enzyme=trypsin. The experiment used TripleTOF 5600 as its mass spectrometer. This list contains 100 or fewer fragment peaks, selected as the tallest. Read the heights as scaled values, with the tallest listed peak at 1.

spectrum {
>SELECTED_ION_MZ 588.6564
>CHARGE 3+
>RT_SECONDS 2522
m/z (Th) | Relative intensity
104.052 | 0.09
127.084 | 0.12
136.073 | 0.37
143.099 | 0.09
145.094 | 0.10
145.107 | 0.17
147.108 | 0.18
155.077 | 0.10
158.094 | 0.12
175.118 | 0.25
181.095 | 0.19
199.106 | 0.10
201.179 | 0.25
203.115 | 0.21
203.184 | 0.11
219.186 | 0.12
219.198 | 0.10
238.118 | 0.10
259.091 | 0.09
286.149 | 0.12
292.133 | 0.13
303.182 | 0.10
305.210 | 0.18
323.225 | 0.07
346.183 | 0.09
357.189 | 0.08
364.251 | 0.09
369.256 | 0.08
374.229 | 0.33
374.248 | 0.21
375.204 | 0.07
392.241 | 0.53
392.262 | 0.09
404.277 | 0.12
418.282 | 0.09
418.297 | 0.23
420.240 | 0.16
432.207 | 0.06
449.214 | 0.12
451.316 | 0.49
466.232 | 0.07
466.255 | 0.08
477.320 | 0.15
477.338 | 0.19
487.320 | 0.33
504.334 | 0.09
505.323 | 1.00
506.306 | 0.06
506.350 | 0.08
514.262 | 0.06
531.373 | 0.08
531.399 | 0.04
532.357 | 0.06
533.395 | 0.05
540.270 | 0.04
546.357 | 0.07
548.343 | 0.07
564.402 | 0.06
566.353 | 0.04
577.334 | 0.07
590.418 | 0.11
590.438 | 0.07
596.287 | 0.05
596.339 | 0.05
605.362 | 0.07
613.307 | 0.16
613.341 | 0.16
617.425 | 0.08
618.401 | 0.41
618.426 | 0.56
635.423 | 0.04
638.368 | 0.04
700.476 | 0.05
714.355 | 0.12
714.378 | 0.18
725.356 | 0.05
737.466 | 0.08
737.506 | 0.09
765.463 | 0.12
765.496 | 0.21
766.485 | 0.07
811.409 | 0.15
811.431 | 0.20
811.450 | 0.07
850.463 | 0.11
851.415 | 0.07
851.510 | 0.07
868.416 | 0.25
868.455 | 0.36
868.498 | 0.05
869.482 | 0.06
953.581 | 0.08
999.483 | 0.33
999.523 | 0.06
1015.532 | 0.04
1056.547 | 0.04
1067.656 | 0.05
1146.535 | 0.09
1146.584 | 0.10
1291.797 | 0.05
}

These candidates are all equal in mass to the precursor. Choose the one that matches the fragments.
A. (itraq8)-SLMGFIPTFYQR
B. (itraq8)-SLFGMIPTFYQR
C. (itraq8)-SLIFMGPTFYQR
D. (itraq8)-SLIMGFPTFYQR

The answer is (itraq8)-SLIFMGPTFYQR, option C. b and y ions with a match: 8 for A, 8 for B, 13 for C and 10 for D.

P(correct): 99%
Explained peaks:
104.052 → Imm-M
136.073 → Imm-Y
158.094 → y1-NH3
175.118 → y1
286.149 → y2-NH3
303.182 → y2
305.210 → intact tag
364.251 → a1
392.241 → b1
449.214 → y3-NH3
466.232 → y3
477.338 → a2
487.320 → b2-H2O
505.323 → b2
590.418 → a3
596.287 → y4-NH3
613.307 → y4
618.401 → b3
714.355 → y5
765.496 → b4
811.409 → y6
851.415 → y7-NH3
868.416 → y7
999.483 → y8
1146.535 → y9